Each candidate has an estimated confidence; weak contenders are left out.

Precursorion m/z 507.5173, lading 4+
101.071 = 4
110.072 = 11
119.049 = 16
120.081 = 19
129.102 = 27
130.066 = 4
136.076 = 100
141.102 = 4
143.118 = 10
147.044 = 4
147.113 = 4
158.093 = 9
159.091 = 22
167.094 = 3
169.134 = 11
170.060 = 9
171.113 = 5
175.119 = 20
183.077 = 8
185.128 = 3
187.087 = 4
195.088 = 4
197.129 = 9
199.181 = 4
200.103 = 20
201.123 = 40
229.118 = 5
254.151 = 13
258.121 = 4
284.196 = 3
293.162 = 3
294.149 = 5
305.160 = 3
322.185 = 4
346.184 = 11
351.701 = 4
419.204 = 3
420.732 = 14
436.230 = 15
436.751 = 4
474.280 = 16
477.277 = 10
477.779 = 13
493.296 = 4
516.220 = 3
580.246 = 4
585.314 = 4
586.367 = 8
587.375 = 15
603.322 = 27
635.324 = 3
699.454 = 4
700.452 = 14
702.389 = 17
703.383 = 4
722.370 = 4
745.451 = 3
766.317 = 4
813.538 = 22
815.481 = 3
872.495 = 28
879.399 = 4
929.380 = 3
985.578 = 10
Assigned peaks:
  136.076 immonium Y
  201.123 internal VE-CO
  872.495 y8
  603.322 y5
  159.091 immonium W
  200.103 internal QA
  175.119 y1
  702.389 y6
  474.280 y4
  110.072 immonium H
  346.184 y3
  143.118 internal IG-CO
  985.578 y9
  158.093 y1-NH3
  171.113 internal IG
  229.118 internal VE
  585.314 y5-H2O
  351.701 y6++
  436.751 y8++
  101.071 immonium Q
  195.088 internal GH
  493.296 y9++
  167.094 internal GH-CO
  284.196 internal IIG
  929.380 b8
  293.162 y5-H2O++
  815.481 y7
Best hit: YGEGHQAWIIGIVEKGNR - almost certain
Theoretical neutral mass: 2026.0385 Da; Intensity explained: 56%; Bonds covered: 9 of 17; Protein: Selenide, water dikinase 1 (SEPHS1, P49903); Position in protein: 345-362; Protein's organism: Homo sapiens; Order not fixed by the main ion series: Y1-W8, G16-N17

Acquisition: The biological material was derived from Homo sapiens. Conditions of this sample: material: peripheral blood mononuclear cells; treatment: inflammatory stimulation; extract: cytoplasmic protein fraction; method: Q Exactive, shotgun LC-MS/MS. Protease: trypsin. Fragmented using HCD.